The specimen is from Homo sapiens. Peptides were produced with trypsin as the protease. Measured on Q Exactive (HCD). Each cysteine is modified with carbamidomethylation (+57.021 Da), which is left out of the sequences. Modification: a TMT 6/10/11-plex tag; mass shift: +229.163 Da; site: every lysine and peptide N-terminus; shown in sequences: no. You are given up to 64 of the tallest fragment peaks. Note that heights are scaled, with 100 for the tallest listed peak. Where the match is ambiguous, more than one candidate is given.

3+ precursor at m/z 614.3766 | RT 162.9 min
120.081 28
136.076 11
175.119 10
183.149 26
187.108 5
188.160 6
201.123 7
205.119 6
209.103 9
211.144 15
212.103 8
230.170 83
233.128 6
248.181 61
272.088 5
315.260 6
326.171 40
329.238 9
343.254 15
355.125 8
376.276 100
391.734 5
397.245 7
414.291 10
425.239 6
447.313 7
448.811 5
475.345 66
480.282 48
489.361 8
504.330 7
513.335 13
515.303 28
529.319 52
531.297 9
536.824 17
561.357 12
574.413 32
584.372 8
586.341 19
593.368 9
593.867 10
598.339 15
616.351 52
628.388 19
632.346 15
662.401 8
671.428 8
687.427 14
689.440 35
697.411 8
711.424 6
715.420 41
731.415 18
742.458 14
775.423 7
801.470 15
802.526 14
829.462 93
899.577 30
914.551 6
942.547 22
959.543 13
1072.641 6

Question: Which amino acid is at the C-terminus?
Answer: The residue is lysine (K).

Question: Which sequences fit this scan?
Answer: {"IADSVNLPLDVVK": "high"}

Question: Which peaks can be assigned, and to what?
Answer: 376.276 -> y(1), 475.345 -> y(2), 574.413 -> y(3), 689.440 -> y(4), 802.526 -> y(5), 899.577 -> y(6), 343.254 -> b(1), 414.291 -> b(2), 529.319 -> b(3), 616.351 -> b(4), 715.420 -> b(5), 829.462 -> b(6), 942.547 -> b(7), 671.428 -> y(4)-H2O, 598.339 -> b(4)-H2O, 697.411 -> b(5)-H2O, 315.260 -> a(1), 687.427 -> a(5), 801.470 -> a(6), 914.551 -> a(7), 183.149 -> int(LP-CO), 187.108 -> int(SV), 211.144 -> int(LP), 326.171 -> int(PLD), 425.239 -> int(PLDV), 230.170 -> tag ion

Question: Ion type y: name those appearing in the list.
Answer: y1, y2, y3, y4, y5 and y6.

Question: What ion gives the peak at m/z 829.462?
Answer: The signal at m/z 829.462 corresponds to b(6), namely the first 6 residues (IADSVN), charge 1+.

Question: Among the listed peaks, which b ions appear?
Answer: b1, b2, b3, b4, b5, b6 and b7.

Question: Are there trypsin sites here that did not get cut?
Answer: Zero missed sites.